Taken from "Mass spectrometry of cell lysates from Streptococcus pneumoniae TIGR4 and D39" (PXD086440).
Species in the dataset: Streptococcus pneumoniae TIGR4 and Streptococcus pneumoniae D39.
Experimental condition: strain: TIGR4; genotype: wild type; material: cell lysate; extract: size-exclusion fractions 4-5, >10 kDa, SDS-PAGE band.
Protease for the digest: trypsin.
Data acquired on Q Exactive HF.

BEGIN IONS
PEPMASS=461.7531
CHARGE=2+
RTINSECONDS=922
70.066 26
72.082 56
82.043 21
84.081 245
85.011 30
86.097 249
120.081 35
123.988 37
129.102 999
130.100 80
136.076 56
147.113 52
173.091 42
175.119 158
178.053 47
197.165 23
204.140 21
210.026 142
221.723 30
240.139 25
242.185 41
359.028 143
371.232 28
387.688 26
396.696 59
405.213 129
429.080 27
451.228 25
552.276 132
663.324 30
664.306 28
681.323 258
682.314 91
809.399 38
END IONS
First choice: IKETFER
Confidence: near certain, 98%
Other possibilities: nothing close
Modified residues: none | Molecular formula: C41H67N11O13 | Intensity explained: 42% | Bonds covered: 5 of 6 | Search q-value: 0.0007 | From protein: FeS assembly protein SufB (sufB, A0A0H2ZM29) | Position in protein: 104-110 | Organism: Streptococcus pneumoniae | Precursor neutral mass: 921.492 Da | Residues whose order the peaks leave open: F5-E6
Fragment assignments:
* 681.32 = y(5)+
* 86.10 = imm(L/I)
* 84.08 = imm(K-NH3)
* 175.12 = y(1)+
* 552.28 = y(4)+
* 405.21 = y(6)++
* 396.70 = y(6)-NH3++
* 242.19 = b(2)+
* 809.40 = y(6)+
* 120.08 = imm(F)
* 371.23 = b(3)+
* 664.31 = y(5)-NH3+
* 451.23 = y(3)+